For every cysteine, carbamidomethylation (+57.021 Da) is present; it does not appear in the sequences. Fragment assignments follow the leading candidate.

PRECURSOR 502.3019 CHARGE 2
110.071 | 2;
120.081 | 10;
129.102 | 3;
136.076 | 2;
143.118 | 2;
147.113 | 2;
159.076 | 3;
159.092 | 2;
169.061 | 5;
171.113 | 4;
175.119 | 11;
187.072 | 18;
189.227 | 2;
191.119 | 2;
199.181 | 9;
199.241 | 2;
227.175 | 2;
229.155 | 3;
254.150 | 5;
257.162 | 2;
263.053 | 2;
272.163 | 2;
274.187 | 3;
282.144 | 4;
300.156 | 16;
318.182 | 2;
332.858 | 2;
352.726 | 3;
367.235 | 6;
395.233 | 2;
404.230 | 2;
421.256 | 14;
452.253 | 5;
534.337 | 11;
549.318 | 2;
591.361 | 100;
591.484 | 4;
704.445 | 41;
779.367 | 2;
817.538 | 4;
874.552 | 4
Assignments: 175.119 = y1, 274.187 = y2, 421.256 = y3, 534.337 = y4, 591.361 = y5, 704.445 = y6, 352.726 = y6(2+), 874.552 = y8, 187.072 = b2, 300.156 = b3, 257.162 = y2-17, 404.230 = y3-17, 169.061 = b2-18, 282.144 = b3-18, 395.233 = b4-18, 452.253 = b5-18, 159.076 = a2, 272.163 = a3, 143.118 = int. GL-28, 171.113 = int. GL, 199.181 = int. LI-28, 227.175 = int. LI, 318.182 = int. GLF, 120.081 = F immonium
Suggested sequence: EGLIGLFVR (99%)
Molecular formula: C47H78N12O12
Calculated mass: 1002.5862 Da
Share of listed intensity explained: 86%
Bonds covered: 8 of 8
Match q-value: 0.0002
From protein: Elongation factor Ts, mitochondrial (tsfm, A0A2U9BHB0)
Protein positions: 94-102
Organism: Scophthalmus maximus
Neutral mass: 1002.589 Da
Residues whose order the peaks leave open: none

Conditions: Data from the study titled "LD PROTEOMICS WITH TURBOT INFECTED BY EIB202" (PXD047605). Sample organism: Scophthalmus maximus. Conditions of this sample: material: liver lipid droplets; time: 48 hours post-injection; treatment: PBS injection (control). Proteolysis: trypsin. Mass spectrometer: Q Exactive HF. Fragmentation method: HCD.